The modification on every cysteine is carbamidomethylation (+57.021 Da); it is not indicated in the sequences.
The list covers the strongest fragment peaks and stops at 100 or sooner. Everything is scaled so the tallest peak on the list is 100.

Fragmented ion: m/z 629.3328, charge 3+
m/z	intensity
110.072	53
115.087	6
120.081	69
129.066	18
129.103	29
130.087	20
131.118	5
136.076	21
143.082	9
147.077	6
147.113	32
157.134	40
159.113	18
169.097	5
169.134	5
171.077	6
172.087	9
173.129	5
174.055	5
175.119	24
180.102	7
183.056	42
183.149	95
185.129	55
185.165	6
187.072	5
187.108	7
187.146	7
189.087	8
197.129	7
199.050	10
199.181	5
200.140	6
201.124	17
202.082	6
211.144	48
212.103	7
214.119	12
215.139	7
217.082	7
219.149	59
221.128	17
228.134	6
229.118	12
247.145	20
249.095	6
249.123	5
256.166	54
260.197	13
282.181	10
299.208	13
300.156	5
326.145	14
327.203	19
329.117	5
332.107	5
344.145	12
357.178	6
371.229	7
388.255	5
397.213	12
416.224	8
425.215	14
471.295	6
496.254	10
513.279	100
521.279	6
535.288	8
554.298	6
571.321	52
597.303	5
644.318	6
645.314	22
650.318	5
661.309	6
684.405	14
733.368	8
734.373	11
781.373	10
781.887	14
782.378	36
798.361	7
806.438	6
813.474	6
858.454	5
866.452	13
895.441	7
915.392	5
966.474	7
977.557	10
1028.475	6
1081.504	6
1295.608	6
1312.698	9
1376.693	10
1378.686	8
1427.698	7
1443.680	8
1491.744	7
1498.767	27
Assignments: y1 +K at 147.113, y2 +L at 260.197, y3 +Q at 388.255, y4 +M[Oxidation] at 535.288, y8++ at 521.279, y11 +TSF at 1376.693, y12 +D at 1491.744, y13++ +A at 781.887, b2 +LP at 211.144, y1-H2O at 129.103, y1-NH3 at 130.087, y3-NH3 at 371.229, y4-CH4SO at 471.295, y8-CH4SO at 977.557, y11-CH4SO at 1312.698, y13-CH4SO at 1498.767, a2 at 183.149, internal PIA at 282.181, internal IAD at 300.156, H immonium at 110.072, F immonium at 120.081
First choice: LPIADTSFHQQIM[Oxidation]QLK - high
Mods: oxidation on M13; Molecular formula: C84H136N22O25S; Monoisotopic mass: 1884.9768 Da; Mass error: -0.1 ppm; Intensity explained: 31%; Bonds covered: 9 of 15; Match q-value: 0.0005; Organism: Spodoptera frugiperda; Neutral mass: 1884.977 Da; Stretches of unproven order: L1-P2, T6-F8, H9-I12

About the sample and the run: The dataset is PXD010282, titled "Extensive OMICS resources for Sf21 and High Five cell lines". The study covers Spodoptera frugiperda and Trichoplusia ni. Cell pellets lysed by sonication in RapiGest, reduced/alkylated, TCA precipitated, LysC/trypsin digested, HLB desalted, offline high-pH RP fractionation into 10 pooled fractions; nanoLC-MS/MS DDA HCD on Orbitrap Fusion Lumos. Experimental condition: strain: Sf21; material: cells; extract: tryptic peptides, high pH reversed-phase prefractionated; method: MaxQuant Andromeda peak list, HCD FTMS. Enzyme used for proteolysis: trypsin. The peak lists were processed by MaxQuant, which moves fragments of known charge to their 1+ m/z.